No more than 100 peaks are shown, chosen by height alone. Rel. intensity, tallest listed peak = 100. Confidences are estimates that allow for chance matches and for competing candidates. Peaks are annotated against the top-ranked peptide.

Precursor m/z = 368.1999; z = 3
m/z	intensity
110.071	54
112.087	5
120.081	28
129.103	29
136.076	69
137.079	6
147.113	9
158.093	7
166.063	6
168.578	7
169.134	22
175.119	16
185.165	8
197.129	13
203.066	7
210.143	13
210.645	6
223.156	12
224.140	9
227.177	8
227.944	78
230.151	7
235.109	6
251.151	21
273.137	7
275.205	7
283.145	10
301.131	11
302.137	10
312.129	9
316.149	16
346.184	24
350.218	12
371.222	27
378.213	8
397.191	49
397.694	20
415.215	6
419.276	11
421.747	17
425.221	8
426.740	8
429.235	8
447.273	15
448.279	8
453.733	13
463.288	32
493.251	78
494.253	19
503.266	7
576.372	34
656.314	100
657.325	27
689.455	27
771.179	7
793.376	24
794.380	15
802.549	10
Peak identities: 110.071 imm(H) | 112.087 imm(R-NH3) | 120.081 imm(F) | 136.076 imm(Y) | 137.079 imm(Y) isotope | 158.093 y1-NH3 | 169.134 a2 | 175.119 y1 | 197.129 b2 | 223.156 internal-LH-CO | 224.140 b4^2 | 251.151 internal-LH | 273.137 internal-HY-CO | 301.131 internal-HY | 346.184 y3 | 350.218 internal-VLH | 397.191 y6^2 | 397.694 y6^2 isotope | 419.276 a4 | 447.273 b4 | 448.279 b4 isotope | 453.733 y7^2 | 493.251 y4 | 494.253 y4 isotope | 503.266 y8^2 | 656.314 y5 | 793.376 y6 | 794.380 y6 isotope
ID: PVLHYFNGR
Match probability: 99%
Modifications: none
Mass error: +5.3 ppm
Bond coverage: 7 of 8
From protein: Glutathione S-transferase (LOC101714852, G5BC72)
Protein positions: 5-13
Organism: Heterocephalus glaber
Precursor neutral mass: 1101.578 Da

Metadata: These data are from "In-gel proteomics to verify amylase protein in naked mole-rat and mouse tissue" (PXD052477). The study's record names Mus musculus and Heterocephalus glaber. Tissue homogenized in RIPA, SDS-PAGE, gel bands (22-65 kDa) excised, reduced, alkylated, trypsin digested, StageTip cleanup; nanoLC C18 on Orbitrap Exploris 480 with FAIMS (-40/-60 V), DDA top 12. Sample conditions: extract: in-gel tryptic digest. The protease used was trypsin. Instrument: Orbitrap Exploris 480, HCD.